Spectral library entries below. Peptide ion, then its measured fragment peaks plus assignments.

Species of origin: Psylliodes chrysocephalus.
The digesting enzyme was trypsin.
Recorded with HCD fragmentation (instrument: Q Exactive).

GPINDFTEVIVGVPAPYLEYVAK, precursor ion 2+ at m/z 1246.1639
mz:183.15 | abundance:0.04
mz:218.15 | abundance:0.04 | label:y2
mz:268.17 | abundance:0.04 | label:b3
mz:317.22 | abundance:0.03 | label:y3
mz:325.19 | abundance:0.06 | label:int(PIN)
mz:377.14 | abundance:0.03 | label:int(NDF)
mz:382.21 | abundance:0.07 | label:b4
mz:429.21 | abundance:0.04 | label:int(PAPY)
mz:440.21 | abundance:0.08 | label:int(PIND)
mz:480.21 | abundance:0.04 | label:b5-NH3
mz:480.28 | abundance:0.09 | label:y4
mz:497.24 | abundance:0.12 | label:b5
mz:503.25 | abundance:0.06 | label:int(PYLE)
mz:542.30 | abundance:0.06 | label:int(PAPYL)
mz:599.28 | abundance:0.04
mz:607.23 | abundance:0.03
mz:609.33 | abundance:0.07
mz:627.28 | abundance:0.08 | label:b6-NH3
mz:644.30 | abundance:0.06 | label:b6
mz:666.31 | abundance:0.05 | label:int(PYLEY)
mz:671.34 | abundance:0.10 | label:int(PAPYLE)
mz:706.30 | abundance:0.07
mz:710.31 | abundance:0.04
mz:722.41 | abundance:0.05 | label:y6
mz:727.34 | abundance:0.03 | label:b7-H2O
mz:728.33 | abundance:0.05 | label:b7-NH3
mz:745.35 | abundance:0.04 | label:b7
mz:765.38 | abundance:0.07 | label:int(PYLEYV)
mz:819.38 | abundance:0.04
mz:834.41 | abundance:0.12
mz:839.36 | abundance:0.05
mz:856.38 | abundance:0.06 | label:b8-H2O
mz:857.37 | abundance:0.06 | label:b8-NH3
mz:874.39 | abundance:0.06 | label:b8
mz:916.44 | abundance:0.04
mz:928.44 | abundance:0.03
mz:933.47 | abundance:0.14
mz:938.43 | abundance:0.04
mz:945.47 | abundance:0.05 | label:a9
mz:955.45 | abundance:0.08 | label:b9-H2O
mz:956.44 | abundance:0.10 | label:b9-NH3
mz:973.46 | abundance:0.14 | label:b9
mz:982.53 | abundance:0.25 | label:y8
mz:990.50 | abundance:0.04
mz:1004.52 | abundance:0.08
mz:1053.56 | abundance:0.03 | label:y9
mz:1068.53 | abundance:0.05 | label:b10-H2O
mz:1069.53 | abundance:0.05 | label:b10-NH3
mz:1086.55 | abundance:0.11 | label:b10
mz:1089.56 | abundance:0.06
mz:1132.61 | abundance:0.03 | label:y10-H2O
mz:1150.61 | abundance:1.00 | label:y10
mz:1185.61 | abundance:0.08 | label:b11
mz:1224.65 | abundance:0.03
mz:1242.64 | abundance:0.06 | label:b12
mz:1249.68 | abundance:0.12 | label:y11
mz:1306.70 | abundance:0.61 | label:y12
mz:1323.69 | abundance:0.04 | label:b13-H2O
mz:1341.70 | abundance:0.08 | label:b13
mz:1405.77 | abundance:0.41 | label:y13
mz:1518.86 | abundance:0.32 | label:y14
mz:1617.93 | abundance:0.12 | label:y15
mz:1746.97 | abundance:0.07 | label:y16
mz:1848.02 | abundance:0.08 | label:y17
Estimated confidence: 99%

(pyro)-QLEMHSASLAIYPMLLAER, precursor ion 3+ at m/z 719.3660
mz:153.10 | abundance:0.04
mz:175.12 | abundance:0.12 | label:y1
mz:185.16 | abundance:0.05
mz:199.18 | abundance:0.06 | label:int(LL-CO)
mz:200.14 | abundance:0.05
mz:201.11 | abundance:0.07 | label:int(PM-CO)
mz:212.10 | abundance:0.05
mz:217.08 | abundance:0.04
mz:227.18 | abundance:0.04 | label:int(LL)
mz:228.13 | abundance:0.05
mz:229.10 | abundance:0.07 | label:int(PM)
mz:249.16 | abundance:0.05
mz:325.19 | abundance:0.04
mz:341.22 | abundance:0.04
mz:342.18 | abundance:0.05 | label:int(PML)
mz:360.20 | abundance:0.14
mz:375.20 | abundance:0.07 | label:y3
mz:415.23 | abundance:0.31 | label:y7^2
mz:444.21 | abundance:0.04
mz:473.29 | abundance:0.09
mz:488.28 | abundance:0.11 | label:y4
mz:496.77 | abundance:0.09 | label:y8^2
mz:506.24 | abundance:0.05
mz:526.23 | abundance:0.04
mz:529.34 | abundance:0.06
mz:557.30 | abundance:0.05
mz:574.33 | abundance:0.06
mz:601.37 | abundance:0.19 | label:y5
mz:622.26 | abundance:0.05 | label:b5
mz:665.30 | abundance:0.03
mz:670.37 | abundance:0.04
mz:671.34 | abundance:0.04
mz:688.37 | abundance:0.15
mz:709.29 | abundance:0.05 | label:b6
mz:732.41 | abundance:0.17 | label:y6
mz:739.44 | abundance:0.04
mz:762.32 | abundance:0.04 | label:b7-H2O
mz:764.36 | abundance:0.04
mz:780.33 | abundance:0.08 | label:b7
mz:829.46 | abundance:1.00 | label:y7
mz:831.45 | abundance:0.06
mz:833.43 | abundance:0.05
mz:848.40 | abundance:0.21
mz:849.37 | abundance:0.13
mz:867.37 | abundance:0.13 | label:b8
mz:880.42 | abundance:0.05
mz:886.55 | abundance:0.03
mz:913.51 | abundance:0.03
mz:935.42 | abundance:0.03
mz:946.52 | abundance:0.05
mz:962.44 | abundance:0.17 | label:b9-H2O
mz:980.45 | abundance:0.14 | label:b9
mz:992.52 | abundance:0.23 | label:y8
mz:994.47 | abundance:0.04
mz:1011.47 | abundance:0.21
mz:1013.49 | abundance:0.06
mz:1026.55 | abundance:0.03
mz:1027.56 | abundance:0.05
mz:1051.49 | abundance:0.56 | label:b10
mz:1105.62 | abundance:0.05
mz:1124.55 | abundance:0.09
mz:1125.57 | abundance:0.05
mz:1164.57 | abundance:0.22 | label:b11
mz:1327.63 | abundance:0.05 | label:b12
Estimated confidence: 99%

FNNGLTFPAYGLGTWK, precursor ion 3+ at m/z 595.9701
mz:129.10 | abundance:0.16 | label:y1-H2O
mz:130.09 | abundance:0.09 | label:y1-NH3
mz:136.08 | abundance:0.82 | label:imm Y
mz:141.10 | abundance:0.39 | label:int(PA-CO)
mz:143.12 | abundance:0.10
mz:147.11 | abundance:0.18 | label:y1
mz:159.09 | abundance:0.20 | label:imm W
mz:169.10 | abundance:0.44 | label:int(PA)
mz:175.12 | abundance:0.13
mz:185.16 | abundance:0.33
mz:187.14 | abundance:0.11 | label:int(LT-CO)
mz:199.18 | abundance:0.23
mz:201.12 | abundance:0.10
mz:213.16 | abundance:0.21
mz:215.14 | abundance:0.12 | label:int(LT)
mz:221.13 | abundance:0.39 | label:int(TF-CO)
mz:227.18 | abundance:0.14
mz:243.13 | abundance:0.09
mz:249.12 | abundance:0.32 | label:int(TF)
mz:262.12 | abundance:0.17 | label:b2
mz:332.16 | abundance:0.09 | label:int(PAY)
mz:333.19 | abundance:0.28 | label:y2
mz:362.21 | abundance:0.14 | label:int(LTF)
mz:367.18 | abundance:0.09
mz:412.72 | abundance:0.08 | label:y7^2
mz:433.18 | abundance:0.10 | label:b4
mz:434.24 | abundance:0.10 | label:y3
mz:473.25 | abundance:0.08 | label:y4-H2O
mz:484.22 | abundance:0.08
mz:491.26 | abundance:0.39 | label:y4
mz:496.76 | abundance:0.85 | label:y9^2
mz:513.35 | abundance:0.18
mz:516.22 | abundance:0.09
mz:567.26 | abundance:0.08
mz:584.28 | abundance:0.10
mz:585.27 | abundance:0.09
mz:604.35 | abundance:0.18 | label:y5
mz:612.28 | abundance:0.24
mz:612.42 | abundance:0.11
mz:613.27 | abundance:0.15
mz:614.37 | abundance:0.17
mz:615.38 | abundance:0.17
mz:616.37 | abundance:0.09
mz:629.31 | abundance:0.16 | label:b6-H2O
mz:630.29 | abundance:0.22 | label:b6-NH3
mz:647.31 | abundance:0.10 | label:b6
mz:661.37 | abundance:0.92 | label:y6
mz:713.45 | abundance:0.11
mz:714.45 | abundance:0.15
mz:731.38 | abundance:0.09
mz:741.46 | abundance:0.14
mz:759.35 | abundance:0.16
mz:760.34 | abundance:0.15
mz:776.37 | abundance:0.14 | label:b7-H2O
mz:777.36 | abundance:0.21 | label:b7-NH3
mz:794.38 | abundance:0.14 | label:b7
mz:824.43 | abundance:1.00 | label:y7
mz:827.53 | abundance:0.18
mz:854.55 | abundance:0.13
mz:895.47 | abundance:0.57 | label:y8
mz:940.61 | abundance:0.12
mz:941.61 | abundance:0.19
mz:963.54 | abundance:0.11
mz:992.52 | abundance:0.74 | label:y9
Estimated confidence: 99%